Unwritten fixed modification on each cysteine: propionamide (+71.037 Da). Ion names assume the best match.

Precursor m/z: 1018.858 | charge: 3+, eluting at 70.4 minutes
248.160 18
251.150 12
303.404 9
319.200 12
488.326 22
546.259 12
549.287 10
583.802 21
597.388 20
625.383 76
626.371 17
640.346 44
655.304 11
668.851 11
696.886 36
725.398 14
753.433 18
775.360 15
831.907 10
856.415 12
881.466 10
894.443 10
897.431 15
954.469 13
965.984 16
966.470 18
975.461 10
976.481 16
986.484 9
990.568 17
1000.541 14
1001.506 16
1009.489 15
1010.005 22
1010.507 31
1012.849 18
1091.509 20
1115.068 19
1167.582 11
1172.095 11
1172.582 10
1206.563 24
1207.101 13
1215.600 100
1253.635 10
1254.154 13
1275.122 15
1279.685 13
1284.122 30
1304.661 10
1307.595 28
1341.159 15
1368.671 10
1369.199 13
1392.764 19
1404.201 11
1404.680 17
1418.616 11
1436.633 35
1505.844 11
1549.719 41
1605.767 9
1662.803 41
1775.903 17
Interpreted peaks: none made
First choice: no reliable match

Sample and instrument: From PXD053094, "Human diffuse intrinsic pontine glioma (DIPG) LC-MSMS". The sample analysed here came from Homo sapiens. Recorded for this sample: material: anti-Flag immunoprecipitate from whole-cell lysate; extract: Flag affinity pull-down, SDS-PAGE gel bands. The proteins underwent trypsin digestion. Spectra were acquired by HCD fragmentation; the instrument was Q Exactive HF.